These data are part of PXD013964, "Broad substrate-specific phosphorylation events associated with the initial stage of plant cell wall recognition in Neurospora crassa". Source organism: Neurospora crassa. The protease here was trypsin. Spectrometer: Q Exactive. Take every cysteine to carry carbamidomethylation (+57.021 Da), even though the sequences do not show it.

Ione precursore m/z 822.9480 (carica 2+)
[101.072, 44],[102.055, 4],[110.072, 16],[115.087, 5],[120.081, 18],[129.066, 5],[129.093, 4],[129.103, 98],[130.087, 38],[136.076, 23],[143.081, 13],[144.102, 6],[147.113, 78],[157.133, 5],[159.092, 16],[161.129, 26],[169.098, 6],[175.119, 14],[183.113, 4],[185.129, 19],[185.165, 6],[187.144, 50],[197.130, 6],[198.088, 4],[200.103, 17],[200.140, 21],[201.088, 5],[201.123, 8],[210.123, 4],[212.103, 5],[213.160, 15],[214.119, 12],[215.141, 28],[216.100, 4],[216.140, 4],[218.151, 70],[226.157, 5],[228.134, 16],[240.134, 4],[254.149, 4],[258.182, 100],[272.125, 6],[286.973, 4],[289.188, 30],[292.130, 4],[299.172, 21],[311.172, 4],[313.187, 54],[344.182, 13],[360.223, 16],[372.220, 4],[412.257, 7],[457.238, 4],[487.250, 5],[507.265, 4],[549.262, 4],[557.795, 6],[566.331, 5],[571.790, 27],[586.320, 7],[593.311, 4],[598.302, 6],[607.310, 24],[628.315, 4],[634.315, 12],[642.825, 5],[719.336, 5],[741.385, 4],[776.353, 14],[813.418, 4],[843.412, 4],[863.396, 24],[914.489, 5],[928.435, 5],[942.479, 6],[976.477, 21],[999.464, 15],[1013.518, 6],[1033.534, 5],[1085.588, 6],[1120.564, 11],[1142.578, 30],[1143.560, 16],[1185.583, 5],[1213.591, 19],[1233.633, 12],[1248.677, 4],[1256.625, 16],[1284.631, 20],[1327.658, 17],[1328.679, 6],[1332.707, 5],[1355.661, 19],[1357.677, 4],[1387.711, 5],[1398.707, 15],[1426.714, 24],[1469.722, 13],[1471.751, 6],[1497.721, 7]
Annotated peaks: nothing assigned
Ranking: unknown
Neutral mass: 1643.881 Da